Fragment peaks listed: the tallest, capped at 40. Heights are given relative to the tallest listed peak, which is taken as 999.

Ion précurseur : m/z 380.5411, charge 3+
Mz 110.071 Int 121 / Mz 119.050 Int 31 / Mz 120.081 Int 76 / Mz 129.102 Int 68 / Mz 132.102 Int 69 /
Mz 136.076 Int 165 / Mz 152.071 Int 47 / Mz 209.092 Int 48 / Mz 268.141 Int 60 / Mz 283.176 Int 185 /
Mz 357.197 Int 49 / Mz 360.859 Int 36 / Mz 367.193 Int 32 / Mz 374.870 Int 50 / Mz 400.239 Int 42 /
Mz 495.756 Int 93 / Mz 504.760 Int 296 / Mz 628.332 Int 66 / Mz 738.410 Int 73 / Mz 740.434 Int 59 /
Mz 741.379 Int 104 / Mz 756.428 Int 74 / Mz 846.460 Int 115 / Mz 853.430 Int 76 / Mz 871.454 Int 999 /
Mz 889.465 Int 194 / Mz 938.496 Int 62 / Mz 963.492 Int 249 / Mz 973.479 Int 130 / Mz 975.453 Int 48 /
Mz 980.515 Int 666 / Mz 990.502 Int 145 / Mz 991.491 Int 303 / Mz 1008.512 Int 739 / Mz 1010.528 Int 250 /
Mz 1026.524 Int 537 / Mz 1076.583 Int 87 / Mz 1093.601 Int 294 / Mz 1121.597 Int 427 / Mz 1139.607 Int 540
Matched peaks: y1 +L 132.102, b2 +[Gln->pyro-Glu]-QR 268.141, b5 +FGR 628.332, b6 +K 756.428, b7 +D 871.454, b8 +H 1008.512, b8^2+ 504.760, b6-H2O 738.410, b8-H2O 990.502, b8-NH3 991.491, b8-H2O^2+ 495.756, a8 980.515, precursor 1139.607, immonium H 110.071, immonium F 120.081
Proposed sequence: [Gln->pyro-Glu]-QRFGRKDHL
How sure: 0.98
Modifications: cyclisation to pyroglutamate on the N-terminus | Elemental formula: C50H78N18O13 | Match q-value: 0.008 | Neutral mass: 1138.601 Da | Residues whose order the peaks leave open: Q1-R2, F3-R5

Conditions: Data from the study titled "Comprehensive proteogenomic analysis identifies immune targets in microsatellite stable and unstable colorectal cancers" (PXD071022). Taxonomy: Homo sapiens. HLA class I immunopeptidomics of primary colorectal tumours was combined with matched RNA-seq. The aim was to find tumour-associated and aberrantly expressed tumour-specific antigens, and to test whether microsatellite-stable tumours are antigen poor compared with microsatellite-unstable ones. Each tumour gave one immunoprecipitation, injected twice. Conditions of this sample: material: primary tumor tissue (colon); clinical group: colorectal adenocarcinoma; extract: HLA class I peptides (W6/32 immunoprecipitation). Enzyme: none (no digestion step). The instrument was Orbitrap Ascend.